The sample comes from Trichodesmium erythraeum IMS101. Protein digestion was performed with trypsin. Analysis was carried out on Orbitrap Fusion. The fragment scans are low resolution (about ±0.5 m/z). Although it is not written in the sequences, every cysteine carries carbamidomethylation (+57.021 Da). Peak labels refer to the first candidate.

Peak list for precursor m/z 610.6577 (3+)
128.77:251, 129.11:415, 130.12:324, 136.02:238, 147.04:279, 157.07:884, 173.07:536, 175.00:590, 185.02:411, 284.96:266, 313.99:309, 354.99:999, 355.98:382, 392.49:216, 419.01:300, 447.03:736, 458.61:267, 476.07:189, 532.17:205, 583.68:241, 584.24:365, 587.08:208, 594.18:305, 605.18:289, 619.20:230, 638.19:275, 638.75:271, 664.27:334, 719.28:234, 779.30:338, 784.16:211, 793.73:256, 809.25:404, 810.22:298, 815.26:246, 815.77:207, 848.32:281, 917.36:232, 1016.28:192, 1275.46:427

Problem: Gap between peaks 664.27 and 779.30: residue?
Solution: Measured gap 115.03 versus residue mass 115.03: a match to aspartate (D).

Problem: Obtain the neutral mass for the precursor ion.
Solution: 1828.951 Da, found by subtracting 1.00728 from the m/z and multiplying the difference by 3.

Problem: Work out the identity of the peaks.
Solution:
157.07 → a2+
1275.46 → y10+
129.11 → y1-H2O+
185.02 → b2+
584.24 → b10++
779.30 → y6+
664.27 → y5+
313.99 → b3+
147.04 → y1+
638.19 → y10++
458.61 → y7++
619.20 → b11++
587.08 → y14+++
532.17 → y8++

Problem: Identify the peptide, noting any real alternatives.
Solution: ALEIKPDFHDAWFLK
P(correct): 99%
Not ruled out: nothing close

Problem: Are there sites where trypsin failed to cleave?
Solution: There are none.